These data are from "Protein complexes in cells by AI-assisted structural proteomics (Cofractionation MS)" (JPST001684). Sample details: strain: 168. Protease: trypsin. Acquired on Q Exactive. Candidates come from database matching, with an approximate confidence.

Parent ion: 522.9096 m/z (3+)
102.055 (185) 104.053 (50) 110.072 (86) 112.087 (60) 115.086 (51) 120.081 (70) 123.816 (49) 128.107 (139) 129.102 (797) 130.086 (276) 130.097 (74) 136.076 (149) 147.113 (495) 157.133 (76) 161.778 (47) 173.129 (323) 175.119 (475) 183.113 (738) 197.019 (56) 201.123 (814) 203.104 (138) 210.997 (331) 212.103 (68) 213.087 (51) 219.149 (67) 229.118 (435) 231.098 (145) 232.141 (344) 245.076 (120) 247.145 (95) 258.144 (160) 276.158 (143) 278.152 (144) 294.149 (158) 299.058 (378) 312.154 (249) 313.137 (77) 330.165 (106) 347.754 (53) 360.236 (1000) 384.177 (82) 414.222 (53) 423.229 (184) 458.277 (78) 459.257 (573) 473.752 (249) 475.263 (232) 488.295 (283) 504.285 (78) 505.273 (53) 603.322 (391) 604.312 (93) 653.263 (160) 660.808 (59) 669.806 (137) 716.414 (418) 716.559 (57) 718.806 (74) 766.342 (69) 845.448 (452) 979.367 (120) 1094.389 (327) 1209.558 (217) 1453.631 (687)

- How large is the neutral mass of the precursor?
  M = (m/z − 1.00728) × 3 = 1565.707 Da.

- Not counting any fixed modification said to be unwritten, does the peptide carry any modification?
  No modification to report.

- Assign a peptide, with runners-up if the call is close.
  LDEYRDGNEDKGR
Certainty: 99%

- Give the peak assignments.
  E immonium at 102.055; R-NH3 immonium at 112.087; Y immonium at 136.076; y1 at 175.119; a2 at 201.123; b2 at 229.118; y2 at 232.141; a3 at 330.165; y3 at 360.236; y4 at 475.263; y5 at 604.312; y11-H2O++ at 660.808; y11++ at 669.806; y12-NH3++ at 718.806; y10 at 1209.558; y12 at 1453.631

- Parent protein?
  Formyltetrahydrofolate deformylase (purU, O34990), residues 9 to 21.

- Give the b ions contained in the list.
  b2.